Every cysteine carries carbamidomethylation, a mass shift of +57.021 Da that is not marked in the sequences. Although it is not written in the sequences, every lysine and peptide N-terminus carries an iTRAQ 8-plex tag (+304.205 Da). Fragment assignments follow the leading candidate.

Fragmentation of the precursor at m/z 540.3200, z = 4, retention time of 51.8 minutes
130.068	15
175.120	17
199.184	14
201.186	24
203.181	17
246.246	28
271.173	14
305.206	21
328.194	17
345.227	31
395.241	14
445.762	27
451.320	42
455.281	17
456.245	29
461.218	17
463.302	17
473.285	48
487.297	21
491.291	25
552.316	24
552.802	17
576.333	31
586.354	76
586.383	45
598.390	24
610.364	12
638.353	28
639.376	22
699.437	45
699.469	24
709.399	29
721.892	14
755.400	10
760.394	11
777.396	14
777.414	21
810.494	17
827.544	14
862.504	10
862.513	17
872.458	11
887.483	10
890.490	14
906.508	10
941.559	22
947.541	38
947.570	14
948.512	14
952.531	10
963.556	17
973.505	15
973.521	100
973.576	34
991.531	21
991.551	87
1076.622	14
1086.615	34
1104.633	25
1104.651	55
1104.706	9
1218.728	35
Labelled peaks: 175.120 is y1 +R, 345.227 is y3 +GL, 473.285 is y4 +Q, 941.559 is y8, 576.333 is b2 +RD, 777.414 is b4 +SN, 890.490 is b5 +L, 445.762 is b5++, 991.551 is b6 +T, 1104.633 is b7 +L, 271.173 is y2-NH3, 328.194 is y3-NH3, 810.494 is y7-NH3, 760.394 is b4-NH3, 973.521 is b6-H2O, 1086.615 is b7-H2O, 721.892 is b10-NH3++, 862.504 is a5, 963.556 is a6
Candidate peptides:
1. RDSNLTLLNQLLQGLR (confident, 99%)
Chemical formula: C86[13C]7H164N29[15N]O28
Calculated mass: 2157.2537 Da
Precursor error: -1.3 ppm
Share of listed intensity explained: 36%
Bond coverage: 9 of 15
Taxon: Felis catus
Precursor neutral mass: 2157.251 Da

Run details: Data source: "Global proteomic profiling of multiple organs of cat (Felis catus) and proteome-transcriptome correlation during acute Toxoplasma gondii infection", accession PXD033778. Species of origin: Felis catus. Sample details: time: 7 days post-infection. The sample was digested using trypsin. The mass spectrometer was TripleTOF 5600.